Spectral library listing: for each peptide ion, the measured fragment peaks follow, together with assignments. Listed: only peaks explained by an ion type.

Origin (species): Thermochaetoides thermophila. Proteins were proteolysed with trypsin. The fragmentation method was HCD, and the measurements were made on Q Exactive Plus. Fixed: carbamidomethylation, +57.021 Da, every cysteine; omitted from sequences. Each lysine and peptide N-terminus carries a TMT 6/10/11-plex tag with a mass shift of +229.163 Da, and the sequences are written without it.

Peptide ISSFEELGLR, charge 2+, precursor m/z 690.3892
112.086: 4 immonium R-NH3
120.080: 6 immonium F
143.117: 6 internal LG-CO
157.107: 3 y1-H2O
158.092: 15 y1-NH3
171.112: 6 internal LG
175.118: 43 y1
230.169: 81 intact tag
271.175: 11 y2-NH3
288.202: 4 y2
315.258: 32 a1
328.197: 15 y3-NH3
343.253: 39 b1
345.223: 6 y3
430.284: 15 b2
441.280: 9 y4-NH3
458.307: 56 y4
517.319: 10 b3
587.350: 28 y5
636.389: 6 a4
664.385: 17 b4
681.383: 25 prec-H2O++
716.392: 6 y6
765.433: 5 a5
793.428: 52 b5
863.463: 10 y7
894.472: 17 a6
904.460: 3 b6-H2O
922.470: 96 b6
950.492: 19 y8
1007.557: 5 a7
1019.510: 6 y9-H2O
1035.553: 26 b7
1037.524: 100 y9
1092.575: 59 b8
ID confidence: firm, 99%

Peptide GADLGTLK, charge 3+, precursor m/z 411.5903
141.066: 1 internal GT-H2O
159.076: 1 internal GT
230.170: 12 intact tag
245.183: 1 y2++
287.191: 3 b1
315.212: 6 y4-H2O++
330.233: 3 a2
358.228: 9 b2
359.251: 1 y1-NH3
376.275: 77 y1
473.254: 100 b3
489.358: 30 y2
558.344: 2 a4
572.397: 1 y3-H2O
586.338: 16 b4
590.406: 6 y3
615.365: 2 a5
625.348: 1 b5-H2O
629.417: 13 y4-H2O
643.360: 29 b5
647.428: 4 y4
716.413: 4 a6
726.397: 8 b6-H2O
744.408: 5 b6
ID confidence: firm, 99%

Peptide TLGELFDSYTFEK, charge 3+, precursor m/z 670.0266
102.055: 9 immonium E
120.080: 65 immonium F
136.075: 58 immonium Y
230.170: 33 intact tag
263.102: 13 internal FD
376.275: 77 y1
444.300: 8 b2
487.306: 8 y2-H2O
505.317: 81 y2
630.365: 75 b4
652.387: 67 y3
715.455: 18 a5
743.450: 100 b5
753.433: 74 y4
890.516: 21 b6
916.497: 14 y5
1005.544: 48 b7
1074.564: 31 b8-H2O
1092.574: 34 b8
ID confidence: firm, 99%

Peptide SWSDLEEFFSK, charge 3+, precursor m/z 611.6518
102.055: 10 immonium E
120.080: 77 immonium F
159.091: 3 immonium W
207.112: 2 internal FS-CO
230.170: 9 intact tag
231.097: 1 internal EE-CO
235.107: 2 internal FS
241.081: 5 internal EE-H2O
243.133: 3 internal LE
249.123: 4 internal EF-CO
259.092: 8 internal EE
267.148: 7 internal FF-CO
277.117: 2 internal EF
295.142: 2 internal FF
305.691: 3 y3++
317.201: 3 b1
376.275: 36 y1
445.297: 2 y2-H2O
463.306: 100 y2
503.280: 5 b2
572.301: 2 b3-H2O
590.313: 6 b3
592.365: 4 y3-H2O
687.327: 3 b4-H2O
705.339: 84 b4
739.431: 2 y4-H2O
757.443: 26 y4
790.427: 2 a5
818.423: 44 b5
868.474: 3 y5-H2O
886.485: 12 y5
919.472: 6 a6
947.465: 48 b6
1015.525: 2 y6
1048.513: 9 a7
1058.499: 3 b7-H2O
1076.507: 68 b7
1195.584: 2 a8
1223.576: 10 b8
ID confidence: firm, 99%

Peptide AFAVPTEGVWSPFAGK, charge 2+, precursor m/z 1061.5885
120.080: 2 immonium F
159.091: 3 immonium W
230.170: 24 intact tag
273.212: 7 a1
301.206: 18 b1
310.138: 1 internal PTE-H2O
328.149: 3 internal PTE
376.275: 12 y1
385.170: 4 internal PTEG
420.280: 5 a2
433.296: 17 y2
448.274: 30 b2
484.238: 5 internal PTEGV
491.317: 12 a3
504.333: 12 y3
519.312: 100 b3
590.385: 16 a4
618.380: 89 b4
651.400: 2 y4
670.317: 2 internal PTEGVW
748.454: 61 y5
752.902: 2 y12++
753.405: 2 y12++ isotope
816.479: 3 b6
835.486: 28 y6
917.527: 2 a7
945.521: 6 b7
1002.548: 7 b8
1021.564: 23 y7
1052.574: 2 prec-H2O++
1073.609: 2 a9
1101.610: 8 b9
1120.631: 3 y8
1177.655: 13 y9
1287.694: 4 b10
1306.697: 3 y10
1307.696: 3 y10 isotope
1374.722: 4 b11
1407.742: 3 y11
1408.748: 3 y11 isotope
1486.791: 3 y12-H2O
1487.784: 3 y12-H2O isotope
1504.797: 39 y12
1603.865: 2 y13
1604.866: 3 y13 isotope
ID confidence: firm, 99%